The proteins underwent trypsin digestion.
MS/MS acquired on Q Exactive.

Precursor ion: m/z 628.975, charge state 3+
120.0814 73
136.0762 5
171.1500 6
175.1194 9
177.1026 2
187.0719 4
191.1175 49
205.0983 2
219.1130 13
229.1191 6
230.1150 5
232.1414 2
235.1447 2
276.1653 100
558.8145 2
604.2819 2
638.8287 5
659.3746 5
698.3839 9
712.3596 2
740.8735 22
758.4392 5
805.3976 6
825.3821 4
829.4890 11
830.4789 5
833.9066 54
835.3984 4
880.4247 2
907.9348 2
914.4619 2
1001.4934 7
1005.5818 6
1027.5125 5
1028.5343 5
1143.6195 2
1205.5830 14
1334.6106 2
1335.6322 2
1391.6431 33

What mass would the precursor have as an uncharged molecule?
In daltons, 1883.903, from (m/z − 1.00728) × 3.

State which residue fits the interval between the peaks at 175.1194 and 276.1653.
Observed difference: 101.0459. Matching residue: threonine (T). Residue mass: 101.0477.

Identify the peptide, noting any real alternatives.
  AFGEGFC[Carbamidomethyl]VYRPPIDTR, probability 0.99

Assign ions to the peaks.
175.1194 -> y1 | 276.1653 -> y2 | 698.3839 -> y6 | 558.8145 -> y9^2 | 638.8287 -> y10^2 | 712.3596 -> y11^2 | 740.8735 -> y12^2 | 805.3976 -> y13^2 | 833.9066 -> y14^2 | 219.1130 -> b2 | 191.1175 -> a2 | 177.1026 -> internal FG-CO | 187.0719 -> internal GE | 205.0983 -> internal FG | 229.1191 -> internal ID | 120.0814 -> Imm-F | 136.0762 -> Imm-Y

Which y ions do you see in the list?
y1, y2, y6, y9, y10, y11, y12, y13 and y14.

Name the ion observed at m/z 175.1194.
The peak at m/z 175.1194 is assigned to y1, which represents the last residue (R), charge 1+.

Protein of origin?
nitrate reductase (quinone) (narG, Q577B4), residues 1056 to 1071.